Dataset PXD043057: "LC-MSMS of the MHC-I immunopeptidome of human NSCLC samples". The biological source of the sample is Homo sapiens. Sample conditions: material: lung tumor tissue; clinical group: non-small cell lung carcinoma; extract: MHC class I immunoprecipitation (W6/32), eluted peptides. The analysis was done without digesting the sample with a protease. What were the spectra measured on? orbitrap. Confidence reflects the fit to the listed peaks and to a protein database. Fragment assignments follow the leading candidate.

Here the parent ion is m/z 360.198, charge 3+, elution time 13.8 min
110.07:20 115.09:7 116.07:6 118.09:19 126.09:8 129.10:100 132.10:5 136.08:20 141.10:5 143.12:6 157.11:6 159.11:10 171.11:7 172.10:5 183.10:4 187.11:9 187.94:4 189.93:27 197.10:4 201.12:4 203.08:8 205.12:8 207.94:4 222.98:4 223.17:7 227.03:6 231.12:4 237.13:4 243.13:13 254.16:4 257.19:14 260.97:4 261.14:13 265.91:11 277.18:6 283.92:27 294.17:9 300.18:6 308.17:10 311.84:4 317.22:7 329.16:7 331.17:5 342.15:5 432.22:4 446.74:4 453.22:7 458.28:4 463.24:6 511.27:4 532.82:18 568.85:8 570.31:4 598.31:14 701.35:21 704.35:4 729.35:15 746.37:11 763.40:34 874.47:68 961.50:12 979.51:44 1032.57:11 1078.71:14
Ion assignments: y1 = 118.09; y2 = 205.12; b2++ = 157.11; b5++ = 308.17; b6 = 746.37; b7 = 874.47; b8 = 961.50; y2-H2O = 187.11; y6-H2O++ = 331.17; b4-NH3 = 511.27; b5-NH3 = 598.31; b6-NH3 = 729.35
Plausible peptides:
1) RRSQSMKSV 99%
Mods: none
Chemical formula: C42H79N17O14S
Bond coverage: 5 of 8
Precursor neutral mass: 1077.572 Da